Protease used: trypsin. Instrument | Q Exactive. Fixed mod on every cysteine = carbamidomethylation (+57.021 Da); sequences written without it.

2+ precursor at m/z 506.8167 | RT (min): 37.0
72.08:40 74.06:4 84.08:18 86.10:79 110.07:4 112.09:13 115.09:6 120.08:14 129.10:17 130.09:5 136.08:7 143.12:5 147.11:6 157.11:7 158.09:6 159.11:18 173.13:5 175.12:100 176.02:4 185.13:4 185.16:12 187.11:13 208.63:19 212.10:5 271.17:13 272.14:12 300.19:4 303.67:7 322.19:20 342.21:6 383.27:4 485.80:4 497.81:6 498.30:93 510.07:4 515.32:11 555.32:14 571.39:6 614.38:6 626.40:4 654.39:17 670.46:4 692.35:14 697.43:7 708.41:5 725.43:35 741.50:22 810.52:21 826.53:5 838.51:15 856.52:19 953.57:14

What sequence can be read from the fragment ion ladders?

The 2+ precursor at m/z 506.8167 corresponds to a neutral mass of 1011.619 Da.

y series (read from the C-terminus; start 19.018, water plus a proton):
y1 175.12: +156.10 = R
y ion 571.39: +396.27 = an unassigned stretch
y ion 670.46: +99.07 = V
y ion 741.50: +71.04 = A
y ion 856.52: +115.02 = D
Spacing between the final y ion and MH+: 156.11 = R

We read the b series from the N-terminus, starting from a proton (1.007):
b2 272.14: +271.13 = possibly D + R
b ion 555.32: +283.18 = an unassigned stretch
b ion 654.39: +99.07 = V
b ion 725.43: +71.04 = A
b ion 838.51: +113.08 = L/I
Interval from the last b ion to the full peptide (MH+ less H2O): 156.11 = R

From b 555.32, y 571.39 and the neutral mass: 113.08 = L/I

The matching sequence is RDAVLVALR, which has a calculated mass of 1011.619 Da. Telling L from I takes more than these masses.

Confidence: firm, 99%
Fragment ions:
ion	m/z
immonium V	72.08
immonium L/I	86.10
immonium R-NH3	112.09
y1-H2O	157.11
y1-NH3	158.09
y1	175.12
internal AL	185.13
y2-NH3	271.17
b2	272.14
y3-NH3	342.21
internal AVLV	383.27
precursor-H2O++	497.81
precursor-NH3++	498.30
b5	555.32
y5	571.39
a6	626.40
b6	654.39
y6	670.46
a7	697.43
b7-NH3	708.41
b7	725.43
y7	741.50
a8	810.52
b8	838.51
y8	856.52